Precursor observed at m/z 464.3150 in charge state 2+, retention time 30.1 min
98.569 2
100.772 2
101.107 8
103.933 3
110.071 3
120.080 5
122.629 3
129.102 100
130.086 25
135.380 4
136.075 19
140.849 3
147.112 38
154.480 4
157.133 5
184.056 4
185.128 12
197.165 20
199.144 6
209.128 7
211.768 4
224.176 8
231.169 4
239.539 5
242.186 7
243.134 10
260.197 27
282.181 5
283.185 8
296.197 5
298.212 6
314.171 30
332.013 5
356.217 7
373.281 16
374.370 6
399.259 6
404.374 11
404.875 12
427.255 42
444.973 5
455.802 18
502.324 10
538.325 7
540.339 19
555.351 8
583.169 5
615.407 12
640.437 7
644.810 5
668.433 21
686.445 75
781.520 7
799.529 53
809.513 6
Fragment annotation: 147.112 -> y1 +K; 260.197 -> y2 +L; 373.281 -> y3 +I; 502.324 -> y4 +E; 615.407 -> y5 +L; 686.445 -> y6 +A; 799.529 -> y7 +L; 242.186 -> b2 +KL; 555.351 -> b5 +ALE; 668.433 -> b6 +I; 781.520 -> b7 +L; 129.102 -> y1-H2O; 130.086 -> y1-NH3; 224.176 -> b2-H2O; 296.197 -> b3-NH3; 538.325 -> b5-NH3; 101.107 -> a1; 640.437 -> a6; 455.802 -> prec-NH3 2+; 157.133 -> int. LA-CO; 185.128 -> int. LA; 243.134 -> int. LE; 298.212 -> int. LAL; 314.171 -> int. ALE; 356.217 -> int. LEI; 427.255 -> int. LALE
Assignment: KLALEILK
Confidence: firm, 99%
Monoisotopic mass: 926.6165 Da
Error: -1.1 ppm
Matched intensity: 75%
Cleavages seen: 7 of 7
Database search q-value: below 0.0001

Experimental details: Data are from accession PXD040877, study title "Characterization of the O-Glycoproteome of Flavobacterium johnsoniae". Sample: Flavobacterium johnsoniae UW101. Conditions of this sample: strain: UW101; extract: SDS-PAGE gel bands, trypsin digest. The protease used was trypsin. Instrument | Orbitrap Fusion Lumos.